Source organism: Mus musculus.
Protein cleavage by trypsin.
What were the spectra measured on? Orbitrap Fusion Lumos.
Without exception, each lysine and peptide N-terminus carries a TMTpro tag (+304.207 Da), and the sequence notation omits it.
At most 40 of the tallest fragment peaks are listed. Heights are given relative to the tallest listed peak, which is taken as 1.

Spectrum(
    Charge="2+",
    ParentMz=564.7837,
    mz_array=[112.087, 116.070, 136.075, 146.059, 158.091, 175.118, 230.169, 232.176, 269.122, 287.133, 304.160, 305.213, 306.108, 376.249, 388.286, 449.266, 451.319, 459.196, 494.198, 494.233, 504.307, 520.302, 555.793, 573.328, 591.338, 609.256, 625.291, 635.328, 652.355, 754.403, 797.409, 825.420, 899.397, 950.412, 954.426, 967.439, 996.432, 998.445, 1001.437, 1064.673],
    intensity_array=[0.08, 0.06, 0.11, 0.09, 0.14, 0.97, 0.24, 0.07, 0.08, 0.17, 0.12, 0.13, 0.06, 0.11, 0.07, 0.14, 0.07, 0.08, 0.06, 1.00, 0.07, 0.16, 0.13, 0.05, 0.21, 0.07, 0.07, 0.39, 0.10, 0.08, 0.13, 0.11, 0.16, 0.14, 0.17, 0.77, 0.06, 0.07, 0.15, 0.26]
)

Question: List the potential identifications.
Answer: GSADW[+3.9949]ER
Probability: 90%
Other contenders: nothing close

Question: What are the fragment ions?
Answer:
imm. R-NH3: 112.087
y1-NH3: 158.091
y1: 175.118
y2-NH3: 287.133
y2: 304.160
cleaved tag: 305.213
int(DW[+3.9949]): 306.108
b2: 449.266
y3: 494.233
b3: 520.302
y4: 609.256
b4: 635.328

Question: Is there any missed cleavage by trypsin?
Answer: Count: 0.

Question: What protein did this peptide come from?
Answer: Titin (Ttn, A2ASS6), residues 19932 to 19938.

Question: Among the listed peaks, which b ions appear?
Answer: b2, b3 and b4.